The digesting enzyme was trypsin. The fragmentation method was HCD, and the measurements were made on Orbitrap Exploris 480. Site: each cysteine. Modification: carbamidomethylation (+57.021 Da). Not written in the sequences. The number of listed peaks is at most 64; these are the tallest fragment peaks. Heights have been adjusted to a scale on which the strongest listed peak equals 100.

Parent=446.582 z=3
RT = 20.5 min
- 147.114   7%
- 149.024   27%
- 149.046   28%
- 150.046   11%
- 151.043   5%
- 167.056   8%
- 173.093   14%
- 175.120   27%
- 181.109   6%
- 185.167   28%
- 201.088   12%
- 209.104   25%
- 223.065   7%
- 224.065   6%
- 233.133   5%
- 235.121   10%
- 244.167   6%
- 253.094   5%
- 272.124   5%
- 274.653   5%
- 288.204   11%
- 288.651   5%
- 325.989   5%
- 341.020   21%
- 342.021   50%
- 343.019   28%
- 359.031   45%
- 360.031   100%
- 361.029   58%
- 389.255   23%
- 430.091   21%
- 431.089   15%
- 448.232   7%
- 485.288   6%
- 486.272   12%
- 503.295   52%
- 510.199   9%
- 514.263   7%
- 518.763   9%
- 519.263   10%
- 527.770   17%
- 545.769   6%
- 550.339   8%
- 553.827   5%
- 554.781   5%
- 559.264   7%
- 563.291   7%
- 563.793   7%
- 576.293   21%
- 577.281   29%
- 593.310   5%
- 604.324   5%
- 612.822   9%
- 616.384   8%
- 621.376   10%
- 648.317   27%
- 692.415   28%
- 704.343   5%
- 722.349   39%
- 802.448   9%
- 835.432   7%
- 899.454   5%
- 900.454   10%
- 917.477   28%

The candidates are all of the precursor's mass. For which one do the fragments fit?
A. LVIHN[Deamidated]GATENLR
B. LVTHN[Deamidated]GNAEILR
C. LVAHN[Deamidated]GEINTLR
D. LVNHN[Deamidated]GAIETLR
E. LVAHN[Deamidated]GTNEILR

C: LVAHN[Deamidated]GEINTLR. Tally of matched b and y ions: 4 for A, 4 for B, 13 for C, 5 for D and 8 for E.

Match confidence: almost certain
Assigned peaks: 175.120 y1 +R; 288.204 y2 +L; 389.255 y3 +T; 503.295 y4 +N; 616.384 y5 +I; 802.448 y7 +GE; 917.477 y8 +N[Deamidated]; 527.770 y9 2+ +H; 563.291 y10 2+ +A; 612.822 y11 2+ +V; 593.310 b6; 722.349 b7 +E; 835.432 b8 +I; 485.288 y4-H2O; 486.272 y4-NH3; 899.454 y8-H2O; 900.454 y8-NH3; 518.763 y9-H2O 2+; 554.781 y10-NH3 2+; 519.263 b5-NH3; 704.343 b7-H2O; 185.167 a2; 563.793 y10 2+ isotope